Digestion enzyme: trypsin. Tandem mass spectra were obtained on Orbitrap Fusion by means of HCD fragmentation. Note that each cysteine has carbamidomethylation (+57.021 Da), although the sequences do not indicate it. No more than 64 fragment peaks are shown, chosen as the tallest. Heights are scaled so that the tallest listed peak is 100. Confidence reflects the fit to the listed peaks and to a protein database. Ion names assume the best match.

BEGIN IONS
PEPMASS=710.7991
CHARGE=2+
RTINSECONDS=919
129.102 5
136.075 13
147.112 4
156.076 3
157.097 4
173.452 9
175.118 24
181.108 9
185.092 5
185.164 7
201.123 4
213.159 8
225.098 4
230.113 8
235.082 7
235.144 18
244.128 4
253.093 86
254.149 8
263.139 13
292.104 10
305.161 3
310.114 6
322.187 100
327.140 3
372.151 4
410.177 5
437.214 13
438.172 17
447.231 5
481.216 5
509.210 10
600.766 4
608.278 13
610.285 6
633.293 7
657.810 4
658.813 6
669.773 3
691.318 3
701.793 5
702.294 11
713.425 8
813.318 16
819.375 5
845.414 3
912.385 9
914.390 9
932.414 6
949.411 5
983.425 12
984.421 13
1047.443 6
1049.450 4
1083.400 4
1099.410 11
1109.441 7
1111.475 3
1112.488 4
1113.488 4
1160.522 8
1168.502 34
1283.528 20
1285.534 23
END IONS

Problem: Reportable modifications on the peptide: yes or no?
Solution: No, none to report.

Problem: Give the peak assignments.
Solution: 175.12 [y1], 322.19 [y2], 437.21 [y3], 813.32 [y6], 912.39 [y7], 983.43 [y8], 1111.48 [y9], 1168.50 [y10], 1283.53 [y11], 253.09 [b2], 310.11 [b3], 438.17 [b4], 509.21 [b5], 608.28 [b6], 1099.41 [b10], 305.16 [y2-NH3], 235.08 [b2-H2O], 292.10 [b3-H2O], 691.32 [b7-H2O], 225.10 [a2], 410.18 [a4], 481.22 [a5], 701.79 [parent-H2O++], 201.12 [int(VT)], 372.15 [int(DGQA)], 984.42 [y8 iso1]

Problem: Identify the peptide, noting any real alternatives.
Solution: {"HDGQAVTCDDFR": "very high"}

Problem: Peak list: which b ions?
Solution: b2, b3, b4, b5, b6 and b10.

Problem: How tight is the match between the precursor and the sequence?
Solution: The calculated m/z is 710.7991, so the error is -0.1 ppm.

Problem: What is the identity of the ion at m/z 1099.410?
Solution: Ion b10 is the peak at m/z 1099.410: the first 10 residues (HDGQAVTCDD), charge 1+.